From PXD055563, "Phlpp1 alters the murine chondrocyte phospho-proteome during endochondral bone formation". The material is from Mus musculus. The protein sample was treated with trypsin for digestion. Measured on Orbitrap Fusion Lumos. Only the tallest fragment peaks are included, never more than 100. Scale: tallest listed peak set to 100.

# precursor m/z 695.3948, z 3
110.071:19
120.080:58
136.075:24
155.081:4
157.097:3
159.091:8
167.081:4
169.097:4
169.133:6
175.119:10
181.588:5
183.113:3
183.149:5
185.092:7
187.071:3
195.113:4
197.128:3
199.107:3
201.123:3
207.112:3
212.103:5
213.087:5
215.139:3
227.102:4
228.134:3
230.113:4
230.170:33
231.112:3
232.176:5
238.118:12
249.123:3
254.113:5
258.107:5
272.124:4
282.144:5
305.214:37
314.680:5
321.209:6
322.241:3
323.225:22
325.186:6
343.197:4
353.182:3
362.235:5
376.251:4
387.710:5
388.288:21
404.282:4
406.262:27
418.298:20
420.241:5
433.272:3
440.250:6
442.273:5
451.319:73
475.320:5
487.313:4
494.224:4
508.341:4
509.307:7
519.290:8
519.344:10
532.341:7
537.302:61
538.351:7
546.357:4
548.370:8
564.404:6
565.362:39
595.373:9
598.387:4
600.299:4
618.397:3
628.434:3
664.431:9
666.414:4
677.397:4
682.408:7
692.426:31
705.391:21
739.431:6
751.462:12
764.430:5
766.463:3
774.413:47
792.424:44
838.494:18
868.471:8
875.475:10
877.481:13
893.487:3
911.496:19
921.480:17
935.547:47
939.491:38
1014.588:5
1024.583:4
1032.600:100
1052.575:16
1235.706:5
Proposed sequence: (tmtpro)-TMPASFLPPSSVNK(tmtpro) [99%]
Modifications: a TMTpro tag on the N-terminus and a TMTpro tag on K14 | Formula: C82[13C]14H156N18[15N]4O26S | Precursor mass error: -0.3 ppm | Matched intensity: 61% | Bonds covered: 12 of 13 | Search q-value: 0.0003 | From protein: Squalene monooxygenase (Sqle, P52019) | Residues: 385-398 | Organism: Mus musculus | Measured neutral mass: 2083.163 Da
Peak assignments:
451.319	y1+
565.362	y2+
664.431	y3+
751.462	y4+
838.494	y5+
935.547	y6+
1032.600	y7+
406.262	b1+
537.302	b2+
705.391	b4+
792.424	b5+
939.491	b6+
1052.575	b7+
1014.588	y7-H2O+
519.290	b2-H2O+
774.413	b5-H2O+
921.480	b6-H2O+
509.307	a2+
677.397	a4+
764.430	a5+
911.496	a6+
1024.583	a7+
157.097	int PS-CO
167.081	int PS-H2O
169.097	int PA
185.092	int PS
195.113	int PP
254.113	int PSS-H2O
272.124	int PSS
282.144	int PPS
120.080	immonium F
305.214	whole tag
Likely interfering peptide: (tmtpro)-ITYGETGGNSPVQEFTVPGSK(tmtpro), charge 4, m/z 694.87; its peaks: b2+ 519.344, y2+ 538.351, y3+ 595.373, b3+ 682.408, y4+ 692.426, b4+ 739.431, b5+ 868.471